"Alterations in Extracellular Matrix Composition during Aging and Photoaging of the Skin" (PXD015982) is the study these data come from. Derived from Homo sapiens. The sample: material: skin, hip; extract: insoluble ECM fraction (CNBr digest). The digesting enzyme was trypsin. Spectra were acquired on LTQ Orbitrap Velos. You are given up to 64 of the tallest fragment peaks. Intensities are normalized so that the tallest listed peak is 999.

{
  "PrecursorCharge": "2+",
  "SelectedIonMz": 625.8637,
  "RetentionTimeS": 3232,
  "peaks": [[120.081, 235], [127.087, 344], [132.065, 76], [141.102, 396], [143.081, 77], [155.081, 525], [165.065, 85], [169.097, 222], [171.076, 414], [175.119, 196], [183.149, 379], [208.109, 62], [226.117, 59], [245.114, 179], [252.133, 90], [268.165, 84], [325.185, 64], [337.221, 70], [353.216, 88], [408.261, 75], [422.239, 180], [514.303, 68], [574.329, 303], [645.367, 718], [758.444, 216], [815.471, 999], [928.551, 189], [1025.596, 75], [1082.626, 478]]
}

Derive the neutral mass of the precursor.
Take the m/z, subtract 1.00728, multiply what remains by 2, and you get 1249.713 Da.

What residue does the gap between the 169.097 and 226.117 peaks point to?
With a residue mass of 57.021, glycine (G) matches the gap of 57.020.

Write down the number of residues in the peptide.
The peptide is 14 residues long.

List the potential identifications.
APGPLGIAGITGAR, near certain, 99%

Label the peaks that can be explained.
int PG-CO 127.087
a2 141.102
int PG 155.081
b2 169.097
y1 175.119
b3-H2O 208.109
b3 226.117
int PGP 252.133
int GPL 268.165
int GPLG 325.185
int PGPLG 422.239
y6 574.329
y7 645.367
y8 758.444
y9 815.471
y10 928.551
y11 1025.596
y12 1082.626

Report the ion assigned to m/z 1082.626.
m/z 1082.626: y12, the last 12 residues (GPLGIAGITGAR), charge 1+.